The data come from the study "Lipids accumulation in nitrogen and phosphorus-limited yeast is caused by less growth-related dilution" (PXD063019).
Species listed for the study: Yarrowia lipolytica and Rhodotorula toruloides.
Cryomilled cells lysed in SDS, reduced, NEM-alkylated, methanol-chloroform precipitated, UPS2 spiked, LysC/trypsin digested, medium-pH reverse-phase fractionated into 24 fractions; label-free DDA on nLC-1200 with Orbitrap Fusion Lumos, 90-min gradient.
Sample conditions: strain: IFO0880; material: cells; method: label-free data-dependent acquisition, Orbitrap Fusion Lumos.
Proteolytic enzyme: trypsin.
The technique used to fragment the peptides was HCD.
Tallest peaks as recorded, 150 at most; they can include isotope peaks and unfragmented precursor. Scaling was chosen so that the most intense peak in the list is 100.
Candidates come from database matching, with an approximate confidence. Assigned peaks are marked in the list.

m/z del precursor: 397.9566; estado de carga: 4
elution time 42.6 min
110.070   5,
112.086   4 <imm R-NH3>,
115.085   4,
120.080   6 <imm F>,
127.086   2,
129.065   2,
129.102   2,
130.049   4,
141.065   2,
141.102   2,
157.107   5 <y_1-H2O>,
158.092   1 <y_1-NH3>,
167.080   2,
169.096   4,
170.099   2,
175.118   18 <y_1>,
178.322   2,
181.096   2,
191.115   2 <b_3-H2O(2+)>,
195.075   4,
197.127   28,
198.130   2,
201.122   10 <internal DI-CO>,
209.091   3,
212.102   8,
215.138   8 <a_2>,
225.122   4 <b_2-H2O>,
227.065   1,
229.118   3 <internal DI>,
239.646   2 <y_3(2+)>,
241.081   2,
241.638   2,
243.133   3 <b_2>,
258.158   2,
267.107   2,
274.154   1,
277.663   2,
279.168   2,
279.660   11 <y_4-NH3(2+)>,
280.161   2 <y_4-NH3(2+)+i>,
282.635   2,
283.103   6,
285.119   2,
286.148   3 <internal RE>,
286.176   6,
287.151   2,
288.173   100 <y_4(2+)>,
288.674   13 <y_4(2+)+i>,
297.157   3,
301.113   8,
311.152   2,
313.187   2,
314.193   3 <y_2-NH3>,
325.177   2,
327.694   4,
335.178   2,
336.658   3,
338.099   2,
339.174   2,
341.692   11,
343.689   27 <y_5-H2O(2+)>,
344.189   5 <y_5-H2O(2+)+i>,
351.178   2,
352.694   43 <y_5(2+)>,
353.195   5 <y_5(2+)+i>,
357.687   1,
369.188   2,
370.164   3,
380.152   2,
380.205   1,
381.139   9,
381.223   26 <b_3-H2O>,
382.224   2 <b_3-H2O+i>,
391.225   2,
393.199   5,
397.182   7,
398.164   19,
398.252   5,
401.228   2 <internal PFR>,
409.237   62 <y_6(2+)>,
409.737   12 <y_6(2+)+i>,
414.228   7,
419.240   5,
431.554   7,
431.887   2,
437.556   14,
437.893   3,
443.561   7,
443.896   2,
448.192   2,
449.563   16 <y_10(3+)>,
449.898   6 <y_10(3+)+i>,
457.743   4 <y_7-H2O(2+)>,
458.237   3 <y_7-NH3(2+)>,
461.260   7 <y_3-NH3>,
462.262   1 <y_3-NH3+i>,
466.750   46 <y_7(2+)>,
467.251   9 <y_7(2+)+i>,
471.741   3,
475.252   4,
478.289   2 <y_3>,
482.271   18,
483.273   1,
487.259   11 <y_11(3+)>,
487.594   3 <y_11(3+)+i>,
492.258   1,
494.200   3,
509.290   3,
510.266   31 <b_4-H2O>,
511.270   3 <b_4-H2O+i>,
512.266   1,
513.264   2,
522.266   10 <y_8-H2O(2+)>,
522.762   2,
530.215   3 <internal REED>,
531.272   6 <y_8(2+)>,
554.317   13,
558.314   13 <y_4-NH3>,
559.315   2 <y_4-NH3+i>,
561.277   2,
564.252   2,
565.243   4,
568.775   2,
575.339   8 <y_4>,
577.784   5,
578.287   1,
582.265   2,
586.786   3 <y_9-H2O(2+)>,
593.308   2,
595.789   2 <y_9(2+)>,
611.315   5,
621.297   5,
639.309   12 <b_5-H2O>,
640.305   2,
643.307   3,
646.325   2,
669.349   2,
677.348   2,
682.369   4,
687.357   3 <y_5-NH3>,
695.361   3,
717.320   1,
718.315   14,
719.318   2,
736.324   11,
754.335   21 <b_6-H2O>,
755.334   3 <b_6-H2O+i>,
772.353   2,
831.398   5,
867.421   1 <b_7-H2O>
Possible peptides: {"ELREEDIEPFRR": "very high, 99%"}
Modifications: none; Elemental formula: C68H109N21O23; Monoisotopic mass: 1587.8005 Da; Error: -2.0 ppm; Share of listed intensity explained: 61%; Measured neutral mass: 1587.797 Da